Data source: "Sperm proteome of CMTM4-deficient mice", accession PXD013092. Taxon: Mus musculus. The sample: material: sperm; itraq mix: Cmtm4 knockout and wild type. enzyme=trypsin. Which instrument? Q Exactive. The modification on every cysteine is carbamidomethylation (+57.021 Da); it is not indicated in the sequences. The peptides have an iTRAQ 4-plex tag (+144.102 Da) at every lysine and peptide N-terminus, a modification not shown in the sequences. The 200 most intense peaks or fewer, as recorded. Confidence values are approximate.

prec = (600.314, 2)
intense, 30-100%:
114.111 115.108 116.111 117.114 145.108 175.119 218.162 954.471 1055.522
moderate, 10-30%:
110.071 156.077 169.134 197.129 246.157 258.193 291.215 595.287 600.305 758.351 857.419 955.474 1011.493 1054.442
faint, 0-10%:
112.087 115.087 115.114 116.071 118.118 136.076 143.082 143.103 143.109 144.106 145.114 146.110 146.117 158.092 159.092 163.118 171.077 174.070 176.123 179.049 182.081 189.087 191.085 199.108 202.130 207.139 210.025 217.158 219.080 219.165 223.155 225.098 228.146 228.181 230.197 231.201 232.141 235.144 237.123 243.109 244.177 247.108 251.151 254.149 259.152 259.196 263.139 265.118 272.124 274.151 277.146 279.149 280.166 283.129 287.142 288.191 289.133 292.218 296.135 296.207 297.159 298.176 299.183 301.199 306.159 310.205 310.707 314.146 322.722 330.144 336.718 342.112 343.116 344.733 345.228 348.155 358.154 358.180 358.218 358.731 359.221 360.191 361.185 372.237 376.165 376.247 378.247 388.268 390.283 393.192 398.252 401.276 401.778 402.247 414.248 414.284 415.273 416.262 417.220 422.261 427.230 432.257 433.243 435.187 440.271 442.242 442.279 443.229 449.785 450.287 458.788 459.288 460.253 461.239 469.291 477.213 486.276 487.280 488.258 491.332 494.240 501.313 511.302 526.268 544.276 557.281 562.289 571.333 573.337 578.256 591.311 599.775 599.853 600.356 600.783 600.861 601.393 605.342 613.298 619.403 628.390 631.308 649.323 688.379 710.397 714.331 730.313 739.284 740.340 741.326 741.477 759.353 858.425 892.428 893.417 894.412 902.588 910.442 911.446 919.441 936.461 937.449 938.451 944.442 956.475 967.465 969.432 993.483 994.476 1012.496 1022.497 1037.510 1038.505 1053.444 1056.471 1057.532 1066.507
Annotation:
175.119: y1
306.159: y2
393.192: y3
494.240: y4
595.287: y5
758.351: y6
857.419: y7
954.471: y8
246.157: b1
442.279: b3
605.342: b4
158.092: y1-NH3
289.133: y2-NH3
376.165: y3-NH3
477.213: y4-NH3
578.256: y5-NH3
740.340: y6-H2O
741.326: y6-NH3
936.461: y8-H2O
937.449: y8-NH3
688.379: b5-H2O
218.162: a1
414.284: a3
591.311: parent-H2O²⁺
169.134: int. PV-CO
171.077: int. TS-H2O
189.087: int. TS
191.085: int. SM-CO
197.129: int. PV
219.080: int. SM
235.144: int. VY-CO
237.123: int. YT-CO
247.108: int. YT-H2O
263.139: int. VY
265.118: int. YT
360.191: int. PVY
461.239: int. PVYT
562.289: int. PVYTT
649.323: int. PVYTTS
112.087: immonium R-NH3
136.076: immonium Y
145.108: whole tag
114.111: tag reporter
115.108: tag reporter
115.114: tag reporter
116.111: tag reporter
117.114: tag reporter
118.118: tag reporter iso1
146.110: whole tag iso1
176.123: y1 iso1
219.165: a1 iso1
759.353: y6 iso1
858.425: y7 iso1
938.451: y8-NH3 iso1
955.474: y8 iso1
956.475: y8 iso2
Sequence: TPVYTTSMR
Confidence: secure
Mods: only the fixed ones | Calculated mass: 1198.6138 Da | Backbone bonds with an ion: 8 of 8 | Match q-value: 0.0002 | Protein: Dynein, axonemal, heavy chain 10 (Dnah10, D3YYQ8) | Protein positions: 4548-4556